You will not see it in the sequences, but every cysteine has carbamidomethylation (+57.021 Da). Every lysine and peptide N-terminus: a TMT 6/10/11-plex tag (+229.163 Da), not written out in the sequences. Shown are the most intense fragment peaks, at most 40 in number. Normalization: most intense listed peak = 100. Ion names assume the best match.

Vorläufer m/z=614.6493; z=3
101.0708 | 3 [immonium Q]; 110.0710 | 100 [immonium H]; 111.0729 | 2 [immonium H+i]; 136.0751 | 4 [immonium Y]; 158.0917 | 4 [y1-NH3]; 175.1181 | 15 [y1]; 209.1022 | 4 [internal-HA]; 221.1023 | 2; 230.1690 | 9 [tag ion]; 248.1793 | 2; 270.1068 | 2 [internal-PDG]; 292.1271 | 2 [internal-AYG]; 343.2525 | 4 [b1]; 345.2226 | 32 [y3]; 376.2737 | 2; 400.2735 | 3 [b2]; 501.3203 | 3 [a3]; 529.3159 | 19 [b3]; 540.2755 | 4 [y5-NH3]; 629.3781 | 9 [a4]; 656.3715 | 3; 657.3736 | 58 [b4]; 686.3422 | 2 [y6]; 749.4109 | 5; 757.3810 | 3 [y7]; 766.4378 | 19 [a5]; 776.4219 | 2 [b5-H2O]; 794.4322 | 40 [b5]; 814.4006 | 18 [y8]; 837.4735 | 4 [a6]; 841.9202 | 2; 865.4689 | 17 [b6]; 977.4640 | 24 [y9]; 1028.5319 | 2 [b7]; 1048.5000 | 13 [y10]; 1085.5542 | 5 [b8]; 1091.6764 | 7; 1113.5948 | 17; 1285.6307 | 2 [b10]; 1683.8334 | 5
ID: LGEQHAYGAEPDGIR (prob. 0.99)
Chemical formula: C77[13C]4H125N22[15N]O26; Monoisotopic mass: 1840.9271 Da; Error: -0.5 ppm; Explained intensity: 90%; Bond coverage: 12 of 14; Protein: Uncharacterized protein (NEMVEDRAFT_v1g211304, A7SF37); Position in protein: 2899-2913; Precursor neutral mass: 1840.926 Da; Stretches of unproven order: P11-D12, G13-I14

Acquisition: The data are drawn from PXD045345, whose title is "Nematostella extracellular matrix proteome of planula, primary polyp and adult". Biological source: Nematostella vectensis. Sample details: material: decellularized mesoglea (extracellular matrix). The enzyme used for digestion was trypsin. What were the spectra measured on? Q Exactive.